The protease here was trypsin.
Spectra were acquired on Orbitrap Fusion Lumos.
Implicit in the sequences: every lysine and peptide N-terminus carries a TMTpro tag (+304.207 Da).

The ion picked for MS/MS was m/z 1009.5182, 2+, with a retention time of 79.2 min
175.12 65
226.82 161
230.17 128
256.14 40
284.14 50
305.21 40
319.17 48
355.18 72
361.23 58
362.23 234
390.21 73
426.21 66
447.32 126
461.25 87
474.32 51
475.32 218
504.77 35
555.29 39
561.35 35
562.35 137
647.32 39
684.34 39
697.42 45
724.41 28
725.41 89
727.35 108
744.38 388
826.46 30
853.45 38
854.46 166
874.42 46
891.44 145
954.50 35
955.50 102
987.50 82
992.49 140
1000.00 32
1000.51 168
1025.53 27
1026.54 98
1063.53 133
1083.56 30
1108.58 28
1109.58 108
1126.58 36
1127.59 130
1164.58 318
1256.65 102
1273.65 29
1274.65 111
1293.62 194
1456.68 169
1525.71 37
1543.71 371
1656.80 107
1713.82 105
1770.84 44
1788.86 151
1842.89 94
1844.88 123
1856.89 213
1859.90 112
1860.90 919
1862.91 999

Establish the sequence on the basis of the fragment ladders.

In neutral form, the 2+ precursor at m/z 1009.5182 has a mass of 2017.022 Da.

y series from the C-terminal end, starting value H2O + H+ (19.018):
y1 175.12: +156.10 = R
y3 319.17: +144.05 = a gap that may be G + S (this step gives no order)
y4 390.21: +71.04 = A
y5 461.25: +71.04 = A
y6 647.32: +186.07 = W
y7 744.38: +97.06 = P
y8 891.44: +147.06 = F
y9 992.49: +101.05 = T
y10 1063.53: +71.04 = A
y11 1164.58: +101.05 = T
y12 1293.62: +129.04 = E
y13 1456.68: +163.06 = Y
y14 1543.71: +87.03 = S
y15 1656.80: +113.09 = L/I
Final y -> MH+: 361.23 = G with the terminal +304.21

Beginning at a proton (1.007), read the b ions from the N-terminus:
b1 362.23: +361.22 = G with the terminal +304.21
b2 475.32: +113.09 = L/I
b3 562.35: +87.03 = S
b4 725.41: +163.06 = Y
b5 854.46: +129.05 = E
b6 955.50: +101.04 = T
b7 1026.54: +71.04 = A
b8 1127.59: +101.05 = T
b9 1274.65: +147.06 = F

From these steps alone: GLSYETATFPWAA{144.05}R. Mass does not tell L from I, so L stands for either.

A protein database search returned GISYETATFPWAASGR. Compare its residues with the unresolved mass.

The gap of 144.05 is SG, calculated 144.053.
Calculated mass 2017.023 Da; observed 2017.022 Da.

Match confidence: near certain
Peak annotations: 175.12 y1 +R | 319.17 y3 +SG | 390.21 y4 +A | 461.25 y5 +A | 647.32 y6 +W | 744.38 y7 +P | 891.44 y8 +F | 992.49 y9 +T | 1063.53 y10 +A | 1164.58 y11 +T | 1293.62 y12 +E | 1456.68 y13 +Y | 1543.71 y14 +S | 1656.80 y15 +I | 362.23 b1 +G | 475.32 b2 +I | 562.35 b3 +S | 725.41 b4 +Y | 854.46 b5 +E | 955.50 b6 +T | 1026.54 b7 +A | 1127.59 b8 +T | 1274.65 b9 +F | 727.35 y7-NH3 | 874.42 y8-NH3 | 1525.71 y14-H2O | 1109.58 b8-H2O | 1256.65 b9-H2O | 447.32 a2 | 697.42 a4 | 826.46 a5 | 1000.51 p-H2O++ | 256.14 internal-PW-CO | 284.14 internal-PW | 355.18 internal-PWA | 426.21 internal-PWAA | 305.21 tag ion